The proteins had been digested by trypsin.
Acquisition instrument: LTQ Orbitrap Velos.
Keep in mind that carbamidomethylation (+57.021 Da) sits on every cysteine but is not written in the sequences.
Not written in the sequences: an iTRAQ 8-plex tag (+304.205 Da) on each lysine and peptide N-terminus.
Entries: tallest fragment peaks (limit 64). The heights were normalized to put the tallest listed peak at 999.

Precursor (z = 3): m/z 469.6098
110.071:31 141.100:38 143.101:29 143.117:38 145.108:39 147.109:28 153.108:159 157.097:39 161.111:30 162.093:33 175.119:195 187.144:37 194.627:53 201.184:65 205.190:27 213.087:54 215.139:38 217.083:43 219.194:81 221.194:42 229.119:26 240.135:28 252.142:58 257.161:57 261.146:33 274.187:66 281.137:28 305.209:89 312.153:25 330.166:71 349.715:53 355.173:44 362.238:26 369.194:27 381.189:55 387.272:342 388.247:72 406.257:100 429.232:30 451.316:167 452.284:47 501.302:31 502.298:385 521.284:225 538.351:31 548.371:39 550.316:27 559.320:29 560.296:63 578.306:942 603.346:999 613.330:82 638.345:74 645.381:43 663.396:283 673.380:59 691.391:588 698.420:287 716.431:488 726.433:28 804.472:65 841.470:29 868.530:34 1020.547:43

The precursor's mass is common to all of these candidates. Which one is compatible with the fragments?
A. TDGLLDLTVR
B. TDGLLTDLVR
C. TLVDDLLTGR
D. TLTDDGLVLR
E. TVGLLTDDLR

B

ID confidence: 0.99
Peak identities:
| m/z | ion |
|---|---|
| 175.119 | y1 |
| 187.144 | int. LT-28 |
| 215.139 | int. LT |
| 217.083 | int. TD |
| 229.119 | int. DL |
| 257.161 | y2-17 |
| 274.187 | y2 |
| 312.153 | int. LTD-18 |
| 330.166 | int. LTD |
| 349.715 | y6-18^2 |
| 387.272 | y3 |
| 406.257 | b1 |
| 429.232 | int. TDLV |
| 502.298 | y4 |
| 521.284 | b2 |
| 550.316 | a3 |
| 560.296 | b3-18 |
| 578.306 | b3 |
| 603.346 | y5 |
| 663.396 | a4 |
| 673.380 | b4-18 |
| 691.391 | b4 |
| 698.420 | y6-18 |
| 716.431 | y6 |
| 804.472 | b5 |
| 868.530 | y8-18 |
| 1020.547 | b7 |